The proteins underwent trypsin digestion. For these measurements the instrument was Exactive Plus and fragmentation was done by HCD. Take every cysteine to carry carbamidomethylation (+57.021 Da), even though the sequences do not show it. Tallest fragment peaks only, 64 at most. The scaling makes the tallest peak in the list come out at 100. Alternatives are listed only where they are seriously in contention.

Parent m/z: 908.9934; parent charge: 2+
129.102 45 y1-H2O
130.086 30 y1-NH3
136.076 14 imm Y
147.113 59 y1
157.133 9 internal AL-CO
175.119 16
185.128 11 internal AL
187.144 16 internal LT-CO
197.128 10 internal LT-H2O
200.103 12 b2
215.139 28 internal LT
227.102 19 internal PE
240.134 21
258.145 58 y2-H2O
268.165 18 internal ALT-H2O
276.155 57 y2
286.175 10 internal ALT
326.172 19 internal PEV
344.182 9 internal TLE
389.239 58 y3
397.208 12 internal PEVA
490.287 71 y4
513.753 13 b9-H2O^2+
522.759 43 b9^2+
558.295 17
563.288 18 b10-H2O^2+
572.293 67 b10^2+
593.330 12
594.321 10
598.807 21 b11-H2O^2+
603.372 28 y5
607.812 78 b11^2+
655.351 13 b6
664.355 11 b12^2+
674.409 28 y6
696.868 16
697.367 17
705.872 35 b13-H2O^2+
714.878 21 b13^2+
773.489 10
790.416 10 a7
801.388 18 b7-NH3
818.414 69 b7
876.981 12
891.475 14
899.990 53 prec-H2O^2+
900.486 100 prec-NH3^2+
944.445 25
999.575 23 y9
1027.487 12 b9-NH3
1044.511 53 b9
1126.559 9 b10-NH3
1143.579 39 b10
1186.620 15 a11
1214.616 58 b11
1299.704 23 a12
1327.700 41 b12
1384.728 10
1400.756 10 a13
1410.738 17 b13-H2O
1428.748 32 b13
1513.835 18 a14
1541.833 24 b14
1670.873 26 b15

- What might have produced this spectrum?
  QALREGYPEVALTLEK
Chance of being right: 99%

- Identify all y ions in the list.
  y1, y2, y3, y4, y5, y6 and y9.

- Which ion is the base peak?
  The peak at m/z 900.486 is assigned to prec-NH3^2+, which represents the whole peptide after loss of ammonia.